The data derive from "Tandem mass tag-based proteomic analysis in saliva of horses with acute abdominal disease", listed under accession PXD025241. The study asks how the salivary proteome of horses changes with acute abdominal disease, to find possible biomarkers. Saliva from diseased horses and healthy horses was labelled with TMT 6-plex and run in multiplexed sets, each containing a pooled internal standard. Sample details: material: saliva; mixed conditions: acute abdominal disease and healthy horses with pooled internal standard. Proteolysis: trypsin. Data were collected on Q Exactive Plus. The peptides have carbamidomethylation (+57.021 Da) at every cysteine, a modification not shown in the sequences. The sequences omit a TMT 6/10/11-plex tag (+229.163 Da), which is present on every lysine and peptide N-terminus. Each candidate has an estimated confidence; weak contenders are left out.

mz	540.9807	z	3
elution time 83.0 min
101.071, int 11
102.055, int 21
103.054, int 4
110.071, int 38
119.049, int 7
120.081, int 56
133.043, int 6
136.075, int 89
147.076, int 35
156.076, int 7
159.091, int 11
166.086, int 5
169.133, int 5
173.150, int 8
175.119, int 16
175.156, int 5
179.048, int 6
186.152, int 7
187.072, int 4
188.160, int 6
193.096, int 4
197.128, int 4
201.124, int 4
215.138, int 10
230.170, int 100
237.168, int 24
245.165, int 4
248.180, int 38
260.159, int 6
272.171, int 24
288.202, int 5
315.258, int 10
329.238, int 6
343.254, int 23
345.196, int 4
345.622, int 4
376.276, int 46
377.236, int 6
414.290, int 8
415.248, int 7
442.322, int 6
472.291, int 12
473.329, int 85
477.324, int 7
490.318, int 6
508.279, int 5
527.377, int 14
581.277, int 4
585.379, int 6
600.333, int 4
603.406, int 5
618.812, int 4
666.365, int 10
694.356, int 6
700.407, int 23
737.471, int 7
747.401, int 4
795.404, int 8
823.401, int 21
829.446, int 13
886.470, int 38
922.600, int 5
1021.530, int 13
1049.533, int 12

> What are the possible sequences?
{"LELDEGYVPK": "secure"}

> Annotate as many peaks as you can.
102.055 is imm. E; 136.075 is imm. Y; 230.170 is cleaved tag; 237.168 is y2²⁺; 315.258 is a1; 343.254 is b1; 376.276 is y1; 472.291 is b2; 473.329 is y2; 585.379 is b3; 700.407 is b4; 829.446 is b5; 886.470 is b6; 1049.533 is b7